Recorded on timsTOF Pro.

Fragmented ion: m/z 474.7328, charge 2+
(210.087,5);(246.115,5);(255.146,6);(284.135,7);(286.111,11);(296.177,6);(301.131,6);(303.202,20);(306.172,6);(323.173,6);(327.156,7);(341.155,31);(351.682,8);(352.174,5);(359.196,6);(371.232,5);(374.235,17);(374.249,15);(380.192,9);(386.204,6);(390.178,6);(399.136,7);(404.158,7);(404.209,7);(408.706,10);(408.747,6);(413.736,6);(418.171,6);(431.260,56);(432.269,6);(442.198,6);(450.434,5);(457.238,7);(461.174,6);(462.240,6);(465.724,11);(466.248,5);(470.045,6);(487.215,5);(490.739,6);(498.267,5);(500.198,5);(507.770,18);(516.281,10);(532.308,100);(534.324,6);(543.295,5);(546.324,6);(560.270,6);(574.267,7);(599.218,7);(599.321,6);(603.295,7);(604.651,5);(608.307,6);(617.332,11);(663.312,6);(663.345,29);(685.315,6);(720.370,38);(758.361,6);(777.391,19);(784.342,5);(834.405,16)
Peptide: GGGGGMTGAVGK
Conf.: 99%
Runners-up: none in contention
Mods: none
Calculated mass: 947.4495 Da
Measured neutral mass: 947.451 Da
Cleavage: one end was not made by the enzyme
Stretches of unproven order: V10-K12
Interpreted peaks: {"286.11": "b5", "303.20": "y3", "323.17": "y7-18^2+", "351.68": "y8-18^2+", "352.17": "y8-17^2+", "374.24": "y4", "380.19": "y9-18^2+", "408.71": "y10-18^2+", "431.26": "y5", "465.72": "precursor-18^2+", "500.20": "b7-18", "532.31": "y6", "663.35": "y7", "720.37": "y8", "777.39": "y9", "784.34": "b11-18", "834.41": "y10"}